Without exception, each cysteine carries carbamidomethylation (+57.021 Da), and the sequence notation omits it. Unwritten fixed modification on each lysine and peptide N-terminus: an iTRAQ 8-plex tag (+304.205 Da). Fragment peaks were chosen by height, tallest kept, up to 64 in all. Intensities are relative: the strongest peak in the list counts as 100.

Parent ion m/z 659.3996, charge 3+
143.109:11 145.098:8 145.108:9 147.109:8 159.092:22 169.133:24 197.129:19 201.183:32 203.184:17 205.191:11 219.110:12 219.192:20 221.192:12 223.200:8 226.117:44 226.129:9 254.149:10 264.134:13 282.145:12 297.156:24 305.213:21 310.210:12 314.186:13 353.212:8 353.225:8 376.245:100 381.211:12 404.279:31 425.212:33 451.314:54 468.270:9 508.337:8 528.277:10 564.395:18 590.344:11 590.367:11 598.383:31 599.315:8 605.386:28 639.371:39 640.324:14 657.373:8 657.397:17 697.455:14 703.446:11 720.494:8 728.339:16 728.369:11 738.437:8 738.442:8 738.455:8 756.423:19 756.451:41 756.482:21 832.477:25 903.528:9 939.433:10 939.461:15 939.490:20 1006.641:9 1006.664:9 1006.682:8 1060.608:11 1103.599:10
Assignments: y1 at 451.314, y2 at 564.395, y4 at 720.494, b1 at 404.279, b2 at 590.367, b3 at 703.446, b4 at 832.477, b6 at 1060.608, W immonium at 159.092, intact tag at 305.213
Best hit: VWLEVEPVGVLK (firm)
Mods: only the fixed ones | Molecular formula: C80[13C]14H154N20[15N]2O23 | Calculated monoisotopic mass: 1975.1968 Da | Error: -10.0 ppm | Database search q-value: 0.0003 | Protein's organism: Felis catus | Neutral mass: 1975.177 Da

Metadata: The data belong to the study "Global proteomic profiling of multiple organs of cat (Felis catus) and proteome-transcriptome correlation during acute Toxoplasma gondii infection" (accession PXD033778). The material is from Felis catus. The sample: time: 7 days post-infection. Proteolysis was carried out with trypsin. For these measurements the instrument was TripleTOF 5600.